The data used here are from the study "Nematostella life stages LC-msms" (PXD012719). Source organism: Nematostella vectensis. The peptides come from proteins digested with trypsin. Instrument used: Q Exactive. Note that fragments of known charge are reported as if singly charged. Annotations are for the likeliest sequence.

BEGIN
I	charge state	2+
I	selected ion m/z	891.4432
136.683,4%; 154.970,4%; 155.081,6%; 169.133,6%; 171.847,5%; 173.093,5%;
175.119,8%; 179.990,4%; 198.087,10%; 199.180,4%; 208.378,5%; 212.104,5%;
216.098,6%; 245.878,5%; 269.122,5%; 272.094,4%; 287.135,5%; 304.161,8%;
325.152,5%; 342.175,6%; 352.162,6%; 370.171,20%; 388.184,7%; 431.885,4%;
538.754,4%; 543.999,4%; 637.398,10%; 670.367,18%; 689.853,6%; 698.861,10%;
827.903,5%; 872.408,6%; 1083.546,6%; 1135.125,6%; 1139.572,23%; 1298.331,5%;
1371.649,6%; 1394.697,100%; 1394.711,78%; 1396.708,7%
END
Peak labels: 175.12: y1, 670.37: y6, 872.41: y8, 1139.57: y11, 1394.70: y14, 216.10: b3, 287.14: b4, 388.18: b5, 198.09: b3-H2O, 269.12: b4-H2O, 370.17: b5-H2O, 155.08: int. PG, 173.09: int. TA
Candidates, best first: {"GGTATPGTGPLSDHTLGSR": "90%"}
Molecular formula: C73H120N24O28; Calculated mass: 1780.8704 Da; Matched intensity: 50%; From protein: Uncharacterized protein (NEMVEDRAFT_v1g198667, A7RL30); Protein positions: 381-399; Stretches of unproven order: G1-T3, P6-T8, G9-L11, S12-D13, H14-S18